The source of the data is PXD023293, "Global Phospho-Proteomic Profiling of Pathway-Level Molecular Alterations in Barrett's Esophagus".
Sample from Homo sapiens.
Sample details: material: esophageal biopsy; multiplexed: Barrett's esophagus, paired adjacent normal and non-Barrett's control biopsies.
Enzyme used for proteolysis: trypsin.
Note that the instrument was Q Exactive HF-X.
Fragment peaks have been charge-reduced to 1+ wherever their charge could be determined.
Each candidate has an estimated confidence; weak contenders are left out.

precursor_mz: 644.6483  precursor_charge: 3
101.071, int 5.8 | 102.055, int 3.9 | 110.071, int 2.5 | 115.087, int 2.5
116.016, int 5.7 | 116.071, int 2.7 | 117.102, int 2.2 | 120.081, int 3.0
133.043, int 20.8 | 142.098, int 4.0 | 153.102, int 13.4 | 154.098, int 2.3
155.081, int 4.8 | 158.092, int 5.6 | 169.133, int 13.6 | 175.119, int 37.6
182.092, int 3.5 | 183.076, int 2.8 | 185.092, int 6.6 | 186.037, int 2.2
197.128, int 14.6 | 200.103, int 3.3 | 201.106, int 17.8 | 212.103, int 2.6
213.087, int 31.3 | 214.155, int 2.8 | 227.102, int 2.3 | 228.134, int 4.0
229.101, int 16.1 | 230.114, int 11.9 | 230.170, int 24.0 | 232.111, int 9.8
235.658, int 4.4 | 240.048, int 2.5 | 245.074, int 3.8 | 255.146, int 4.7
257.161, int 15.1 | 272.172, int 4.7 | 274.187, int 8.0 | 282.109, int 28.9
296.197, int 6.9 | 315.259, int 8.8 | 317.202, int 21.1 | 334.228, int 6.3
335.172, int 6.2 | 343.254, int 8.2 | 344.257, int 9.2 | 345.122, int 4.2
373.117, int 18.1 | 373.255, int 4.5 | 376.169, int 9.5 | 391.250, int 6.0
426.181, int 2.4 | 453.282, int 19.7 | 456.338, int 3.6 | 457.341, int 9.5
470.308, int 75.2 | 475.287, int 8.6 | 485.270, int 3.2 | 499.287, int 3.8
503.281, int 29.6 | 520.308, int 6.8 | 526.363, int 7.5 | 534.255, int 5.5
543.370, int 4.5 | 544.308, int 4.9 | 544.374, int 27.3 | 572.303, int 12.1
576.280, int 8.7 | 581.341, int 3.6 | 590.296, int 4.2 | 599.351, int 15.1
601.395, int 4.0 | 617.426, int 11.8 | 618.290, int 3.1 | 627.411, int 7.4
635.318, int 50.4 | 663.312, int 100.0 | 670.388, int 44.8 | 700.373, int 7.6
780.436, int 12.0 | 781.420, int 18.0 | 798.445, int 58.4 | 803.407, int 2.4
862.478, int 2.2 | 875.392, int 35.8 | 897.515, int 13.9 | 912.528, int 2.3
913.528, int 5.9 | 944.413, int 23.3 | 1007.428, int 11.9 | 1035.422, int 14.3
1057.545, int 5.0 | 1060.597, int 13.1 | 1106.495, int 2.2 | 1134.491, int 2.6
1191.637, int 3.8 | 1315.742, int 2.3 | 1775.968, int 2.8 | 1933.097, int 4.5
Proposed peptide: (tmt)-SWC(cam)PDC(cam)VQAEPVVR
Confidence: firm, 99%
Next best: none in contention
Elemental formula: C80[13C]4H131N22[15N]O25S2
Theoretical neutral mass: 1930.9232 Da
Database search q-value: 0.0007
Taxon: Homo sapiens
Fragment ions:
663.312  b_3
470.308  y_4
798.445  y_7
635.318  y_11²⁺
670.388  y_6
175.119  y_1
875.392  b_5
213.087  PD internal
503.281  b_2
230.170  whole tag
317.202  b_1
133.043  imm C(cam)
453.282  y_4-NH3
373.117  C(cam)PD internal
781.420  y_7-NH3
257.161  y_2-NH3
599.351  y_5
197.128  PV internal
1035.422  b_6
897.515  y_8
169.133  PV-CO internal
780.436  y_7-H2O
1007.428  a_6
475.287  a_2
274.187  y_2
296.197  PVV internal
185.092  PD-CO internal
101.071  imm Q
158.092  y_1-NH3
1057.545  y_9
373.255  y_3
235.658  y_4²⁺
228.134  VQ internal
102.055  imm E
581.341  y_5-H2O
200.103  QA internal
485.270  b_2-H2O
1134.491  b_7
227.102  EP internal
1106.495  a_7